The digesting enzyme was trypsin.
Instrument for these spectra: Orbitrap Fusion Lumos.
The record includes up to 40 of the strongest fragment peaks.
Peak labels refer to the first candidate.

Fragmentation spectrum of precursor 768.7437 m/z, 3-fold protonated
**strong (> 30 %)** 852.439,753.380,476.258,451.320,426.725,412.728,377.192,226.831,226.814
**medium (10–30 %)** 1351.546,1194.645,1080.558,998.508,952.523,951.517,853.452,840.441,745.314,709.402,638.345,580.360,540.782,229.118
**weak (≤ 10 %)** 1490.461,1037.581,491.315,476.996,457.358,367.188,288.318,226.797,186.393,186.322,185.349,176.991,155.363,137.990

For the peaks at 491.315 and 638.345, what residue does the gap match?
With a residue mass of 147.035, methionine (M) with oxidation matches the gap of 147.030.

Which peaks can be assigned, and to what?
451.320 y1
580.360 y2
709.402 y3
840.441 y4
998.508 y6
491.315 b2
638.345 b3
753.380 b4
852.439 b5
951.517 b6
1080.558 b7
952.523 b6 M+1

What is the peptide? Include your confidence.
[TMTpro]-SVM[Oxidation]DVVELISAMEEK[TMTpro] (90%)

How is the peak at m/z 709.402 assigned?
The peak at m/z 709.402 is assigned to y3, which represents the last 3 residues (EEK), charge 1+.

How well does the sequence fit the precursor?
The theoretical value, m/z 768.7489, yields a relative error of -6.8 ppm.